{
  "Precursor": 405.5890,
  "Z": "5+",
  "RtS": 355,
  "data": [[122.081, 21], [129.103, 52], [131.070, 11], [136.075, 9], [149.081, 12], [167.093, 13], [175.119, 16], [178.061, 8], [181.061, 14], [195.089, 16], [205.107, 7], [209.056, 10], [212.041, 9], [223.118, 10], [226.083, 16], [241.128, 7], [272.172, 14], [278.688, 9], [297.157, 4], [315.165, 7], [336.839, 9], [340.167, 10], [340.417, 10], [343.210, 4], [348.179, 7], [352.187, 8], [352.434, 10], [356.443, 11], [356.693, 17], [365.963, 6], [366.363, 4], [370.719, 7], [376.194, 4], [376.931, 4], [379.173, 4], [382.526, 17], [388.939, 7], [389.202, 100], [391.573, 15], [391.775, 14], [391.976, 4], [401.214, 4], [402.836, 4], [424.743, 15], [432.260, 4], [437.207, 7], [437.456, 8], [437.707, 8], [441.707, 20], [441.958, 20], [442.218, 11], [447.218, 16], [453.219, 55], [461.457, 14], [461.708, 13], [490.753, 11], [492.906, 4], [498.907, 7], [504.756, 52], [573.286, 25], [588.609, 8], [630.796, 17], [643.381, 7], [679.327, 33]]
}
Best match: ENQTGHPDHC(cam)YERKPR
Chance of being right: 0.99
Mods: carbamidomethylation on C10
Chemical formula: C83H126N30O28S
Mass error: +0.4 ppm
Explained intensity: 33%
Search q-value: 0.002
Protein: Tudor domain-containing protein 3 (Tdrd3, Q91W18)
Protein positions: 537-552
Protein's organism: Mus musculus
Observed mass: 2022.909 Da
Residues whose order the peaks leave open: E1-G5, R13-K14
Matched peaks: imm Y 136.075, y1 175.119, b2-H2O 226.083, y2 272.172, y4 2+ 278.688, y7 3+ 336.839, y5 2+ 343.210, y8 3+ 382.526, y6 2+ 424.743, y10 3+ 453.219, y11 3+ 498.907, y7 2+ 504.756, y8 2+ 573.286, y9 2+ 630.796, y10 2+ 679.327

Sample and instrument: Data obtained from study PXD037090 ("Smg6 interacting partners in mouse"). The sample is from Mus musculus. Recorded for this sample: material: testis lysate; treatment: immunoprecipitation with anti-SMG6. Cleaved with trypsin. Recorded with HCD fragmentation (instrument: LTQ Orbitrap Elite).